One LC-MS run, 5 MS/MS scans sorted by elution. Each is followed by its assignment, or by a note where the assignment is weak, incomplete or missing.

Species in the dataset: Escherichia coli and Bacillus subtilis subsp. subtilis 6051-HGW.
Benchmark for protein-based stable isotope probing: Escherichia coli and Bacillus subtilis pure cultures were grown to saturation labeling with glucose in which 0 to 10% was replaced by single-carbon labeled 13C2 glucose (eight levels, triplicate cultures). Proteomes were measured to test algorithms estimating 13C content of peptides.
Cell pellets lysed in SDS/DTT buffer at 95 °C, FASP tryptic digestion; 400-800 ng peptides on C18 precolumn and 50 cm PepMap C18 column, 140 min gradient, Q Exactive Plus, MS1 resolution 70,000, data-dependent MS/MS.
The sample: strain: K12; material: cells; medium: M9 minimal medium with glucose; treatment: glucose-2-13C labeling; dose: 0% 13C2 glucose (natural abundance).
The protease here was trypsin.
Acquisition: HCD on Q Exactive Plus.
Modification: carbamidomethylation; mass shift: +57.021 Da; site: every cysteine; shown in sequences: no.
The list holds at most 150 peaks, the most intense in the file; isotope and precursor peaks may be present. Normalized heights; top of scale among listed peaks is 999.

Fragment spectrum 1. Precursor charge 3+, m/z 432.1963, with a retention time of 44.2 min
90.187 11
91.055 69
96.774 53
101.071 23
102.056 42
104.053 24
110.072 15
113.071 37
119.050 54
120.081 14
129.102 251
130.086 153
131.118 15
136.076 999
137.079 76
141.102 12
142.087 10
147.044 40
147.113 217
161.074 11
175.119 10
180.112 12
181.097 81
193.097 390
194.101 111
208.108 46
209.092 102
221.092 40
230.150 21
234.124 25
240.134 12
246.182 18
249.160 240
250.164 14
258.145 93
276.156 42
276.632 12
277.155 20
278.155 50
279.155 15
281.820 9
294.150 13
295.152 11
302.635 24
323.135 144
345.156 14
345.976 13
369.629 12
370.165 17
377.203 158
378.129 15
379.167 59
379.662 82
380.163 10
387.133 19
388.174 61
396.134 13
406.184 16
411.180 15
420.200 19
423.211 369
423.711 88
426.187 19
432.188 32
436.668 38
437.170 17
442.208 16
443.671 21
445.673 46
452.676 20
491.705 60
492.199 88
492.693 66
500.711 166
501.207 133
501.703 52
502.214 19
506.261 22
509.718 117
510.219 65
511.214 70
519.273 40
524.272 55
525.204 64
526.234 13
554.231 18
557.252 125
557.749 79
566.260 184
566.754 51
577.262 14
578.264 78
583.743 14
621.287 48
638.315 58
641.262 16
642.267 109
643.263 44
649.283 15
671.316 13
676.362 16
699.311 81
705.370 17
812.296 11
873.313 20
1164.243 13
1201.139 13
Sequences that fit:
- YIQDQHPEVK with a calcium ion in place of two protons (+37.947 Da) (unlocalised) - 90%
Precursor neutral mass: 1293.567 Da
Fragment assignments:
m/z 101.071: Imm-Q
m/z 110.072: Imm-H
m/z 129.102: y1-H2O
m/z 130.086: y1-NH3
m/z 136.076: Imm-Y
m/z 137.079: Imm-Y isotope
m/z 147.113: y1
m/z 246.182: y2
m/z 249.160: a2
m/z 250.164: a2 isotope
m/z 277.155: b2
m/z 379.167: y6-H2O²⁺
m/z 379.662: y6-NH3²⁺
m/z 380.163: y6-NH3²⁺ isotope
m/z 388.174: y6²⁺
m/z 500.711: y8-H2O²⁺
m/z 509.718: y8²⁺
m/z 510.219: y8²⁺ isotope
m/z 525.204: b8²⁺
m/z 557.252: y9-H2O²⁺
m/z 557.749: y9-H2O²⁺ isotope
m/z 566.260: y9²⁺

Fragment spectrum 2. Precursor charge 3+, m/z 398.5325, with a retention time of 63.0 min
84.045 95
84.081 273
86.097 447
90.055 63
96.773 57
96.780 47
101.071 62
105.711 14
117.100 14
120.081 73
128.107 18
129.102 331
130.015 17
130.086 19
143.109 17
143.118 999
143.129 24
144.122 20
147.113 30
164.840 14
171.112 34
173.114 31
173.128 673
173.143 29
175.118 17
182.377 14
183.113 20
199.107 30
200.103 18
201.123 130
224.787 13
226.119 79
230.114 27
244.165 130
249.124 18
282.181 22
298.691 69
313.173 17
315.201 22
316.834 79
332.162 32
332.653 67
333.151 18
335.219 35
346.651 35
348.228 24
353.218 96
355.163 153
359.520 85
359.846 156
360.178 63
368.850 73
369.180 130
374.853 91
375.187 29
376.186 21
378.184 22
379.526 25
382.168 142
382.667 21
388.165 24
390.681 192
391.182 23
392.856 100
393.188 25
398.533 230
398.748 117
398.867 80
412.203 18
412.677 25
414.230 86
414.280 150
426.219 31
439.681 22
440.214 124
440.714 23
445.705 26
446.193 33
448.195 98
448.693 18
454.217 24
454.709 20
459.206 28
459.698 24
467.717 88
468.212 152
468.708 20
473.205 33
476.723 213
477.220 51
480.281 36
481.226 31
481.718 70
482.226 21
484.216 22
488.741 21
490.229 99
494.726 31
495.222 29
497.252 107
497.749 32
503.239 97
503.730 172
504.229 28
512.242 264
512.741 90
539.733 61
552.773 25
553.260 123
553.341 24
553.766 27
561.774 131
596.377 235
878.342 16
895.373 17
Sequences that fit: unknown
Precursor neutral mass: 1192.576 Da

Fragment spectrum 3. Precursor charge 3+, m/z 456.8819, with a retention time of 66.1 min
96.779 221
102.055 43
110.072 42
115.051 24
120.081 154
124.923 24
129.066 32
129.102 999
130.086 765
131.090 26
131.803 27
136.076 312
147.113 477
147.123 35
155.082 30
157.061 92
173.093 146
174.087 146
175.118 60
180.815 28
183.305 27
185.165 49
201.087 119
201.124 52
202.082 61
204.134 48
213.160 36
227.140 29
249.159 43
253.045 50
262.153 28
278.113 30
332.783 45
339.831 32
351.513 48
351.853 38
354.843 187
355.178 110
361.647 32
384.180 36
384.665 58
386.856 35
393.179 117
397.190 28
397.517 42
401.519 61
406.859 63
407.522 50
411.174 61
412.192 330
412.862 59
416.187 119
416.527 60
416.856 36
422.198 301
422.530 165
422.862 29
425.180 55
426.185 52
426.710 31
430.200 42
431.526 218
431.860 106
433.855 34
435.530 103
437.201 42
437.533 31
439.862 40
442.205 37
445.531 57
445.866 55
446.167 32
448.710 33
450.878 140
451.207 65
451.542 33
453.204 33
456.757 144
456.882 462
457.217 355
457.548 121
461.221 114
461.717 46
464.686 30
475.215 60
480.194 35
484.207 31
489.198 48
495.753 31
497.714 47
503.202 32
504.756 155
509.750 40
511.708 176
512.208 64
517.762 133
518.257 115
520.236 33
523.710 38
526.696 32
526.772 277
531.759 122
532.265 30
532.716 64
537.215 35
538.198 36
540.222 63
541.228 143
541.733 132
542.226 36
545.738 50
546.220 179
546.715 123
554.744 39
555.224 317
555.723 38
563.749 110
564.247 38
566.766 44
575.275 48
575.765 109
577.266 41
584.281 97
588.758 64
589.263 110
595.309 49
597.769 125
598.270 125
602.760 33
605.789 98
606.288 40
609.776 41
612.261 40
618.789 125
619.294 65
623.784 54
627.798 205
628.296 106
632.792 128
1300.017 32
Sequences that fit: unknown
Precursor neutral mass: 1367.624 Da

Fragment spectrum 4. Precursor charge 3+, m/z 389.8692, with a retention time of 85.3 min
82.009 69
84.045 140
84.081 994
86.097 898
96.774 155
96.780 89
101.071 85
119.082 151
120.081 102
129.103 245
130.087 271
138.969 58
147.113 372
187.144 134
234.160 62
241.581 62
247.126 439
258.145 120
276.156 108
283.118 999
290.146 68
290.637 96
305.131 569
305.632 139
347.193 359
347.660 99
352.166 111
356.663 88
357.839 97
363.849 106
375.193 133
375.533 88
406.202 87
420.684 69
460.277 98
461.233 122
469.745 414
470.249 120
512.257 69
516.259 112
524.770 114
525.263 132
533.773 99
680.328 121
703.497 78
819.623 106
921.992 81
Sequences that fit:
- TQLIDVIAEK and a calcium ion in place of two protons (+37.947 Da), position not fixed by the fragments - 90%
Precursor neutral mass: 1166.586 Da
Fragment assignments:
m/z 84.045: Imm-E-H2O
m/z 84.081: Imm-K-NH3
m/z 86.097: Imm-L/I
m/z 101.071: Imm-Q
m/z 129.103: y1-H2O
m/z 130.087: y1-NH3
m/z 147.113: y1
m/z 258.145: y2-H2O
m/z 276.156: y2
m/z 347.193: y3
m/z 347.660: y6-H2O²⁺
m/z 356.663: y6²⁺
m/z 460.277: y4
m/z 461.233: y8-NH3²⁺
m/z 469.745: y8²⁺
m/z 470.249: y8²⁺ isotope
m/z 524.770: y9-H2O²⁺
m/z 525.263: y9-NH3²⁺
m/z 533.773: y9²⁺

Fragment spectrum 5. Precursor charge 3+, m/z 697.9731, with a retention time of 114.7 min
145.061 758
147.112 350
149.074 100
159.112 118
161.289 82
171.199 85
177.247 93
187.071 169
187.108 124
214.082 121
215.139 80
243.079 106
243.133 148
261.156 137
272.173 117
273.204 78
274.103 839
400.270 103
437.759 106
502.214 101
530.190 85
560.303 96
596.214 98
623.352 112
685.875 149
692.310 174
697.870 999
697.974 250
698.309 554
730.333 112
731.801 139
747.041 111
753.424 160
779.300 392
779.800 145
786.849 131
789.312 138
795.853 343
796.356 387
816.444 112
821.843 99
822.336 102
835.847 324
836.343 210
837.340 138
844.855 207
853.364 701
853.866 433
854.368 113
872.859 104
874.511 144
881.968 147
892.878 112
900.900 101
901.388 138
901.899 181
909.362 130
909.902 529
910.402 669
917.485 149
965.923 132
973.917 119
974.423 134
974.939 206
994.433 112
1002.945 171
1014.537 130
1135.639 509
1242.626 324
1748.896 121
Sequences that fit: unidentified
Precursor neutral mass: 2090.897 Da